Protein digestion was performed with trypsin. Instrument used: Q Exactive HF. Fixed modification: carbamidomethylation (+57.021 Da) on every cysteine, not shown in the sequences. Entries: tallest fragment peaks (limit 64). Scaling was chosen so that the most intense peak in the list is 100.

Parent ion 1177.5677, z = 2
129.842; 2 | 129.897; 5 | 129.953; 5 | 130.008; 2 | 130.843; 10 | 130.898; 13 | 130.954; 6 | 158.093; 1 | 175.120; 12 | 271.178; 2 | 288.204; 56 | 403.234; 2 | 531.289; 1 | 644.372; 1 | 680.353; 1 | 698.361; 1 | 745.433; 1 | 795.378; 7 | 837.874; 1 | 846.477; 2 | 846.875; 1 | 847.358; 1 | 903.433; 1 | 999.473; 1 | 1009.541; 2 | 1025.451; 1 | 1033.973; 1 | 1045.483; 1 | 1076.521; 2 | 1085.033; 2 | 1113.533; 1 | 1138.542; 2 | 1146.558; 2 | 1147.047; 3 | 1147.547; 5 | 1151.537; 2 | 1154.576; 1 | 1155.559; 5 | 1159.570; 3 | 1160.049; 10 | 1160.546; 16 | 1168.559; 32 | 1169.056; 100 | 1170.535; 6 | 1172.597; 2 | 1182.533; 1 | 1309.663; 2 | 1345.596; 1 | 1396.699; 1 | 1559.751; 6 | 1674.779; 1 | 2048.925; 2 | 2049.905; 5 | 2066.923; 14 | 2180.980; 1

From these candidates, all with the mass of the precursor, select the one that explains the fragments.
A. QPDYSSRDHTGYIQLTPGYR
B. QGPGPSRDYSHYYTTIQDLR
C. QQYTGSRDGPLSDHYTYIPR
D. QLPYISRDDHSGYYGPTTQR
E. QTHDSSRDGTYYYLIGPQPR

Option B, QGPGPSRDYSHYYTTIQDLR.

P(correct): 0.99
Matched peaks: 158.09 = a2 | 175.12 = y1 | 271.18 = y2-NH3 | 288.20 = y2 | 403.23 = y3 | 531.29 = y4 | 644.37 = y5 | 680.35 = b7 | 745.43 = y6 | 795.38 = b8 | 846.48 = y7 | 846.88 = b15-H2O(2+) | 847.36 = b15-NH3(2+) | 903.43 = b16-H2O(2+) | 999.47 = y16-NH3(2+) | 1009.54 = y8 | 1025.45 = b18-NH3(2+) | 1033.97 = b18(2+) | 1045.48 = b10 | 1076.52 = y18-NH3(2+) | 1085.03 = y18(2+) | 1113.53 = y19(2+) | 1154.58 = y9-H2O | 1155.56 = y9-NH3 | 1168.56 = prec-H2O(2+) | 1169.06 = prec-NH3(2+) | 1172.60 = y9 | 1182.53 = b11 | 1309.66 = y10 | 1345.60 = b12 | 1396.70 = y11 | 1559.75 = y12 | 1674.78 = y13 | 2048.93 = b18-H2O | 2049.91 = b18-NH3 | 2066.92 = b18